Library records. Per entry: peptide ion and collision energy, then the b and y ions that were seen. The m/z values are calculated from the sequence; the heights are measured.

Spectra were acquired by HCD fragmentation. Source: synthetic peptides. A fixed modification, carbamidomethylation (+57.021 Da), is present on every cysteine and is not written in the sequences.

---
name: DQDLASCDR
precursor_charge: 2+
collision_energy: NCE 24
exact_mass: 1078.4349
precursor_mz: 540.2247
peak_list:
  - [836.357, 0.862, "y7"]
  - [721.330, 0.354, "y6"]
  - [630.273, 0.020, "b6"]
  - [608.246, 1.000, "y5"]
  - [543.241, 0.134, "b5"]
  - [537.209, 0.587, "y4"]
  - [472.204, 0.166, "b4"]
  - [450.177, 0.107, "y3"]
  - [359.120, 0.647, "b3"]
  - [290.146, 0.033, "y2"]
  - [244.093, 0.502, "b2"]
  - [175.119, 0.031, "y1"]

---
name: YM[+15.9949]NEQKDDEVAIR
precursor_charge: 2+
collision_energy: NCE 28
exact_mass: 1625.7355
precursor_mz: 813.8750
peak_list:
  - [1452.631, 0.072, "b12"]
  - [1339.547, 0.067, "b11"]
  - [1316.644, 0.468, "y11"]
  - [1268.510, 0.075, "b10"]
  - [1202.601, 0.214, "y10"]
  - [1169.442, 0.126, "b9"]
  - [1073.559, 0.515, "y9"]
  - [1040.399, 0.192, "b8"]
  - [945.500, 0.707, "y8"]
  - [925.372, 0.123, "b7"]
  - [817.405, 0.749, "y7"]
  - [810.345, 0.072, "b6"]
  - [732.343, 0.480, "y12 2+"]
  - [702.378, 0.370, "y6"]
  - [682.250, 0.115, "b5"]
  - [670.277, 0.022, "b11 2+"]
  - [658.826, 1.000, "y11 2+"]
  - [634.759, 0.020, "b10 2+"]
  - [601.804, 0.028, "y10 2+"]
  - [587.351, 0.451, "y5"]
  - [554.192, 0.276, "b4"]
  - [537.283, 0.018, "y9 2+"]
  - [458.309, 0.314, "y4"]
  - [425.149, 0.163, "b3"]
  - [359.240, 0.339, "y3"]
  - [311.106, 0.388, "b2"]
  - [288.203, 0.095, "y2"]
  - [175.119, 0.356, "y1"]

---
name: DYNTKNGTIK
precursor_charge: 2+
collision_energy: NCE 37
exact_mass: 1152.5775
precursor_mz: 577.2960
peak_list:
  - [875.495, 0.125, "y8"]
  - [418.266, 0.425, "y4"]
  - [393.140, 0.105, "b3"]
  - [279.098, 0.441, "b2"]
  - [260.197, 0.200, "y2"]
  - [147.113, 1.000, "y1"]

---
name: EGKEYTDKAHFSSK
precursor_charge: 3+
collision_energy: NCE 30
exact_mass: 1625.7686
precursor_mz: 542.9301
peak_list:
  - [823.347, 0.238, "b7"]
  - [804.436, 0.330, "y7"]
  - [749.370, 0.374, "y13 2+"]
  - [740.839, 0.689, "b13 2+"]
  - [720.859, 0.219, "y12 2+"]
  - [697.323, 0.165, "b12 2+"]
  - [676.341, 0.952, "y6"]
  - [656.812, 1.000, "y11 2+"]
  - [605.304, 0.919, "y5"]
  - [592.291, 0.910, "y10 2+"]
  - [511.743, 0.119, "b9 2+"]
  - [510.759, 0.571, "y9 2+"]
  - [468.245, 0.614, "y4"]
  - [460.235, 0.165, "y8 2+"]
  - [444.209, 0.246, "b4"]
  - [402.722, 0.927, "y7 2+"]
  - [338.674, 0.523, "y6 2+"]
  - [321.177, 0.367, "y3"]
  - [315.166, 0.109, "b3"]
  - [303.156, 0.483, "y5 2+"]
  - [234.145, 0.381, "y2"]
  - [147.113, 0.558, "y1"]

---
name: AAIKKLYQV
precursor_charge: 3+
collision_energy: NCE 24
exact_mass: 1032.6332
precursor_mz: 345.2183
peak_list:
  - [778.482, 0.239, "y6"]
  - [650.387, 0.169, "y5"]
  - [625.440, 0.126, "b6"]
  - [481.805, 0.542, "y8 2+"]
  - [458.784, 0.310, "b8 2+"]
  - [446.287, 0.489, "y7 2+"]
  - [394.755, 0.141, "b7 2+"]
  - [389.745, 0.079, "y6 2+"]
  - [384.261, 0.060, "b4"]
  - [256.166, 0.083, "b3"]
  - [143.081, 1.000, "b2"]
  - [118.086, 0.639, "y1"]

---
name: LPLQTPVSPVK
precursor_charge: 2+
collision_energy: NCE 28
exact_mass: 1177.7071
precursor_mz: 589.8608
peak_list:
  - [1065.630, 0.055, "y10"]
  - [1032.609, 0.042, "b10"]
  - [968.578, 0.197, "y9"]
  - [855.493, 0.196, "y8"]
  - [836.488, 0.043, "b8"]
  - [749.456, 0.018, "b7"]
  - [727.435, 0.264, "y7"]
  - [626.387, 0.254, "y6"]
  - [553.334, 0.076, "b5"]
  - [533.319, 1.000, "y10 2+"]
  - [484.792, 0.026, "y9 2+"]
  - [452.287, 0.099, "b4"]
  - [430.266, 0.063, "y4"]
  - [428.250, 0.009, "y8 2+"]
  - [343.234, 0.092, "y3"]
  - [324.228, 0.075, "b3"]
  - [246.181, 0.007, "y2"]
  - [211.144, 0.285, "b2"]
  - [147.113, 0.134, "y1"]

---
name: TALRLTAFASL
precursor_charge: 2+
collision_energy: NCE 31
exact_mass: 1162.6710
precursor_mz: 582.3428
peak_list:
  - [1032.584, 0.235, "b10"]
  - [945.552, 1.000, "b9"]
  - [874.515, 0.773, "b8"]
  - [727.446, 0.470, "b7"]
  - [656.409, 0.192, "b6"]
  - [473.279, 0.079, "b9 2+"]
  - [442.277, 0.101, "b4"]
  - [437.761, 0.067, "b8 2+"]
  - [290.171, 0.097, "y3"]
  - [219.134, 0.735, "y2"]
  - [173.092, 0.109, "b2"]
  - [132.102, 0.299, "y1"]

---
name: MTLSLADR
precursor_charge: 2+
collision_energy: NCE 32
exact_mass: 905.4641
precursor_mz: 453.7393
peak_list:
  - [775.431, 0.550, "y7"]
  - [674.383, 0.963, "y6"]
  - [561.299, 1.000, "y5"]
  - [474.267, 0.276, "y4"]
  - [433.212, 0.013, "b4"]
  - [388.219, 0.046, "y7 2+"]
  - [361.183, 0.208, "y3"]
  - [346.180, 0.011, "b3"]
  - [337.695, 0.009, "y6 2+"]
  - [290.146, 0.034, "y2"]
  - [237.637, 0.005, "y4 2+"]
  - [233.095, 0.296, "b2"]
  - [175.119, 0.348, "y1"]

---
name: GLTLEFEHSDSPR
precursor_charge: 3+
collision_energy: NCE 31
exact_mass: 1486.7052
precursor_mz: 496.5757
peak_list:
  - [1103.475, 0.179, "y9"]
  - [974.433, 0.190, "y8"]
  - [827.364, 0.157, "y7"]
  - [790.398, 0.058, "b7"]
  - [698.322, 0.364, "y6"]
  - [661.356, 0.064, "b6"]
  - [659.307, 1.000, "y11 2+"]
  - [608.783, 0.582, "y10 2+"]
  - [608.778, 0.582, "b11 2+"]
  - [561.263, 0.385, "y5"]
  - [552.241, 0.835, "y9 2+"]
  - [487.720, 0.471, "y8 2+"]
  - [474.231, 0.130, "y4"]
  - [414.186, 0.178, "y7 2+"]
  - [359.204, 0.309, "y3"]
  - [349.664, 0.238, "y6 2+"]
  - [272.160, 0.196, "b3"]
  - [175.119, 0.109, "y1"]
  - [171.113, 0.354, "b2"]

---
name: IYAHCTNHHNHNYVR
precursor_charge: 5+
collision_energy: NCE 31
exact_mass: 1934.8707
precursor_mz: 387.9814
peak_list:
  - [939.454, 0.179, "y7"]
  - [802.395, 0.477, "y6"]
  - [726.321, 0.497, "y11 2+"]
  - [688.353, 0.328, "y5"]
  - [646.306, 0.286, "y10 2+"]
  - [553.915, 0.228, "y13 3+"]
  - [551.294, 1.000, "y4"]
  - [538.760, 0.301, "y8 2+"]
  - [530.236, 0.972, "y12 3+"]
  - [484.550, 0.103, "y11 3+"]
  - [470.231, 0.542, "y7 2+"]
  - [437.251, 0.893, "y3"]
  - [401.701, 0.196, "y6 2+"]
  - [344.680, 0.259, "y5 2+"]
  - [274.187, 0.616, "y2"]
  - [175.119, 0.674, "y1"]